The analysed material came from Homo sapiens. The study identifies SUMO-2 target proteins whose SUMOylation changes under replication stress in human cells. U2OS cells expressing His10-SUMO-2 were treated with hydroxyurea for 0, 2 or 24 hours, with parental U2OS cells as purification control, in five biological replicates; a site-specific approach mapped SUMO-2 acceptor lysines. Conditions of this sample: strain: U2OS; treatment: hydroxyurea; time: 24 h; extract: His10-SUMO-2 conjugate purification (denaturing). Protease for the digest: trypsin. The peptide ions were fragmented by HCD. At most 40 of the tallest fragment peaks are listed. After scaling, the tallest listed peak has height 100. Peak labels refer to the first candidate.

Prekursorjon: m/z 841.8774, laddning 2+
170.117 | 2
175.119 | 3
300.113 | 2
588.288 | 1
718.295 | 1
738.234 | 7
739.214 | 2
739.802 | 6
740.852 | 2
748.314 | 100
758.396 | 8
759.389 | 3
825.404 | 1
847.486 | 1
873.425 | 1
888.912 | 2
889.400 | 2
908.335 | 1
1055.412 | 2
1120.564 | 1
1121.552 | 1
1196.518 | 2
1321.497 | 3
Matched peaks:
748.314	y11-NH3^2
758.396	y6
175.119	y1
1196.518	y9
873.425	y7
588.288	y4
908.335	b6-NH3
First choice: (+42.01)-KC(+57.02)RYC(+57.02)DAVFHER
Probability correct: 90%
Alternatives: none
Precursor error: -3.0 ppm; Protein: Transcriptional repressor CTCF (CTCF, P49711); Protein positions: 468-479; Neutral mass: 1681.740 Da; Order not shown by the fragments: K1-R3, Y4-C5, A7-V8, F9-E11